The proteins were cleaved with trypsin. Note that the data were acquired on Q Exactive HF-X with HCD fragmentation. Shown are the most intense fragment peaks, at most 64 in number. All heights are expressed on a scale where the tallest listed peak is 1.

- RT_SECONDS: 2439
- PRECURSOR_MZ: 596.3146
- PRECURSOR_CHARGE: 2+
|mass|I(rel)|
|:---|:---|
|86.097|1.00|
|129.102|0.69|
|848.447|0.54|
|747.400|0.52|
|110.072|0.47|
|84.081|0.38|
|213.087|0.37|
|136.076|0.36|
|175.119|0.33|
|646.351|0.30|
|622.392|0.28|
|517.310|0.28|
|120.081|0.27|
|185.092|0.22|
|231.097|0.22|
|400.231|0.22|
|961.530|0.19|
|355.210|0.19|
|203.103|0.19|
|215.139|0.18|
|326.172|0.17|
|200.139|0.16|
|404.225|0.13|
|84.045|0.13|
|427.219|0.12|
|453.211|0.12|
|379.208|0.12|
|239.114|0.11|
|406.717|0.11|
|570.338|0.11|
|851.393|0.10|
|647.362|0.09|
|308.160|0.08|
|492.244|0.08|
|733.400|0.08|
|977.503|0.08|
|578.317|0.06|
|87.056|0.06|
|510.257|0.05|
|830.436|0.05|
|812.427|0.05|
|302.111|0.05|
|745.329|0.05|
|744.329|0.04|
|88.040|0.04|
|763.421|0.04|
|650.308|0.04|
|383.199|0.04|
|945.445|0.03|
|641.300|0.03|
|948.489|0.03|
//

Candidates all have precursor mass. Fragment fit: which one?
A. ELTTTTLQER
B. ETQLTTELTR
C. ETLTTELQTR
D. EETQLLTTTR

Result: C, ETLTTELQTR.

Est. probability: 99%
Assignments: 84.045: immonium E-H2O; 86.097: immonium L/I; 175.119: y1; 203.103: a2; 213.087: b2-H2O; 215.139: internal-TL; 231.097: b2; 326.172: b3-H2O; 404.225: y3; 427.219: b4-H2O; 517.310: y4; 646.351: y5; 747.400: y6; 830.436: y7-H2O; 848.447: y7; 961.530: y8